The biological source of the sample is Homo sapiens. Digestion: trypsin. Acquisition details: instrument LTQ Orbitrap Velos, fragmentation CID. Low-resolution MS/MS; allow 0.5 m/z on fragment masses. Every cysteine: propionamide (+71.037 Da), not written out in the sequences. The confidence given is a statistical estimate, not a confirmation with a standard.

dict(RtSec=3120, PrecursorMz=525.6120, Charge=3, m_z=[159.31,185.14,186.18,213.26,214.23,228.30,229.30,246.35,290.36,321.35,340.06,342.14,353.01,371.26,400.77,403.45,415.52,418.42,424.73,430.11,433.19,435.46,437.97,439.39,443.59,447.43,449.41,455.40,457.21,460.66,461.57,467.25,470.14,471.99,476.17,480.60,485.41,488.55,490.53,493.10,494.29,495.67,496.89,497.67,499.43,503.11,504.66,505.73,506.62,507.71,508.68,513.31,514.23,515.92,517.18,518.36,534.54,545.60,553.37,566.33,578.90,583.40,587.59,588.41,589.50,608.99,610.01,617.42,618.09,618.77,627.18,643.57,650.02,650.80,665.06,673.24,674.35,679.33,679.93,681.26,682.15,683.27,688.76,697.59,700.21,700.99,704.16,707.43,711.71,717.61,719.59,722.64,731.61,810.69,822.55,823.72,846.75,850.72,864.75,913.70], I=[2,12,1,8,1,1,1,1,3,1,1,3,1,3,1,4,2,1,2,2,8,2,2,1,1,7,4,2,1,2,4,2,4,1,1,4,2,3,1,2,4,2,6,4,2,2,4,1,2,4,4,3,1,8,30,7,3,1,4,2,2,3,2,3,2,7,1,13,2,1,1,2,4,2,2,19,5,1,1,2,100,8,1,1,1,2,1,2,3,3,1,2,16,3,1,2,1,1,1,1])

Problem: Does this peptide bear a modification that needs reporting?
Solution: Yes, record oxidation on M7.

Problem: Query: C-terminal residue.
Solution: R (arginine).

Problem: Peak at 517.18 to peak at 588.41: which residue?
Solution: The distance between the peaks is 71.23, which fits the residue mass of alanine (A), 71.04.

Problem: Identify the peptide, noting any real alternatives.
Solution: LVEQLKM(ox)EANIDR
Chance of being right: 99%

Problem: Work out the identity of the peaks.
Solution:
y4 517.18
y5 588.41
y8^2+ 496.89
y9^2+ 553.37
y10^2+ 617.42
y11^2+ 682.15
y12^2+ 731.61
b2 213.26
b3 342.14
b4 470.14
b5 583.40
b8^2+ 494.29
b12^2+ 700.99
b5-17 566.33
a2 185.14
y11-18^2+ or y11-17^2+ 673.24
y4 iso1 518.36

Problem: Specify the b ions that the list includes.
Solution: b2, b3, b4, b5, b8 and b12.

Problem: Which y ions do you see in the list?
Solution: y4, y5, y8, y9, y10, y11 and y12.

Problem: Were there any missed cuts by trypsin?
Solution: No cut occurred after K6, so the count is 1.